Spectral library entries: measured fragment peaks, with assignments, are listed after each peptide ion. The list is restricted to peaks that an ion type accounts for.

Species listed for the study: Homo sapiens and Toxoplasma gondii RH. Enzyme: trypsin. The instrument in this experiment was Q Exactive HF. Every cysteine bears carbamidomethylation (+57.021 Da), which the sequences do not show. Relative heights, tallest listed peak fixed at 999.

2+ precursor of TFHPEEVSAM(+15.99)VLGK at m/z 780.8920
110.0719|67 [imm H] 129.1026|31 [y1-H2O] 204.1350|47 [y2] 317.2188|52 [y3] 356.1471|48 [int(PEE)] 368.1722|82 [b3-H2O] 386.1832|285 [b3] 455.2160|75 [b8-H2O^2+] 490.7300|21 [b9-H2O^2+] 499.7349|20 [b9^2+]
542.2469|39 [int(PEEVS)] 563.3163|29 [y5] 613.2867|64 [int(PEEVSA)] 647.8265|28 [y12-H2O^2+] 648.3290|49 [y12-NH3^2+] 721.3892|37 [y7] 741.3152|74 [b6] 840.3857|104 [b7] 927.4304|100 [b8] 949.4999|104 [y9]
980.4499|148 [b9-H2O] 998.4617|213 [b9] 1081.5009|126 [b10-CH4SO] 1111.5999|999 [y11-CH4SO] 1145.4988|282 [b10] 1175.6001|618 [y11]
P(correct): 0.99

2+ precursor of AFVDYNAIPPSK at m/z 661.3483
120.0812|102 [imm F] 129.1026|88 [y1-H2O] 136.0760|96 [imm Y] 147.1130|68 [y1] 191.1181|100 [a2] 219.1134|75 [b2] 234.1454|41 [y2] 331.1976|140 [y3] 393.1397|37 [int(DYN)] 410.2394|53 [y4-H2O]
428.2510|999 [y4] 464.1782|84 [int(DYNA)] 726.4113|44 [y7] 781.3514|68 [b7] 876.4257|196 [b8-H2O] 1004.5133|408 [y9]
P(correct): 0.99